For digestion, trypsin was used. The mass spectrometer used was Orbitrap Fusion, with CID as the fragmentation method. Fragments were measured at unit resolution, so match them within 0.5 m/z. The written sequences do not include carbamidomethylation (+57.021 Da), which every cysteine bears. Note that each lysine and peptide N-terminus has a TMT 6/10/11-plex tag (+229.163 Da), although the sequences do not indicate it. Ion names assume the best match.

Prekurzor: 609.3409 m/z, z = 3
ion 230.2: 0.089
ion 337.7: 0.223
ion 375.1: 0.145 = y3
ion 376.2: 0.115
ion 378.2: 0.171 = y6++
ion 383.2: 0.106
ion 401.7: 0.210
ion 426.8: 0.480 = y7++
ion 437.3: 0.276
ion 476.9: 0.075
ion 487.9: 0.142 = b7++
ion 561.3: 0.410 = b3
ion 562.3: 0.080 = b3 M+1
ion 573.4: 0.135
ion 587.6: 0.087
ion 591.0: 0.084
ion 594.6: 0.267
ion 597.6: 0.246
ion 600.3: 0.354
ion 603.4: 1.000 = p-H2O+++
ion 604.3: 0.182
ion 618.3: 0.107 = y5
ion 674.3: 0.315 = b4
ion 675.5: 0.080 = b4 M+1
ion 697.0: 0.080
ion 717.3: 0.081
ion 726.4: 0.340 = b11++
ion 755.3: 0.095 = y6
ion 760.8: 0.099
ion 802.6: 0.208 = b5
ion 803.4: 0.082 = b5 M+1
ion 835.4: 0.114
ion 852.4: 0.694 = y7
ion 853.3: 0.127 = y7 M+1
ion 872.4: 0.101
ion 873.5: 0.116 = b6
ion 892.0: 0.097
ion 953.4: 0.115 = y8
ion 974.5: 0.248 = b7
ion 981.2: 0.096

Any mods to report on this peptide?
No modification to report.

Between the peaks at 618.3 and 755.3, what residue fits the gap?
The interval measures 137.0 and matches histidine (H), residue mass 137.1.

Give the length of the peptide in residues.
It contains 14 residues.

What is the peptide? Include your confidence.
{"ALFLQATPHQDISR": 0.99}

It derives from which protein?
Meteorin (METRN, Q9UJH8), residues 128 to 141.

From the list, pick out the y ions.
y3, y5, y6, y7 and y8.

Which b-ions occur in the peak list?
b3, b4, b5, b6, b7 and b11.

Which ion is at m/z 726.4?
The signal at m/z 726.4 is annotated b11++: the first 11 residues (ALFLQATPHQD), charge 2+.